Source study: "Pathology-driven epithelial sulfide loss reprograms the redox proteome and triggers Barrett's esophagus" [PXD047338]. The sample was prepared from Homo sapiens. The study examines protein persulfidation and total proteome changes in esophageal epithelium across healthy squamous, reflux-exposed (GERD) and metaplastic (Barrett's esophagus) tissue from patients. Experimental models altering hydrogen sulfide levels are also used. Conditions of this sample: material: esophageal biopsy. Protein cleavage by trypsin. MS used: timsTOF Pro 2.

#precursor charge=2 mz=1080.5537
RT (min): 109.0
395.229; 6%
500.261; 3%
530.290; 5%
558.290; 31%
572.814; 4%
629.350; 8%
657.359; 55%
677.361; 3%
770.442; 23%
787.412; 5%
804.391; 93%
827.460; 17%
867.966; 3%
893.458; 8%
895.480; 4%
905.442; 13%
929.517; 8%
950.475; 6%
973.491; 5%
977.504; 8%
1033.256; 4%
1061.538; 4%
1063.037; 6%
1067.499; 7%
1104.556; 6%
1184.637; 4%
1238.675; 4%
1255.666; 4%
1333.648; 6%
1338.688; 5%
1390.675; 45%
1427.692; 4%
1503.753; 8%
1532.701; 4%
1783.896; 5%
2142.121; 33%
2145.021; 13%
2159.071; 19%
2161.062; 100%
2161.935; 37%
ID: (pyro)-QIIGYVIGTQQATPGPAYSGR - 0.90
Molecular formula: C97H150N26O30; Calculated mass: 2159.1011 Da; Error: -3.8 ppm; Intensity explained: 51%; Protein: Cell adhesion molecule CEACAM5 (CEACAM5, P06731); Stretches of unproven order: Q1-G4, T9-Q10, P14-R21
Peak labels: b4+ = 395.229, b5+ = 558.290, b6+ = 657.359, b7+ = 770.442, y8+ = 804.391, b8+ = 827.460, y9+ = 905.442, y11+ = 1104.556, b11+ = 1184.637, b12+ = 1255.666, y13+ = 1333.648, b13-H2O+ = 1338.688, y14+ = 1390.675, y15+ = 1503.753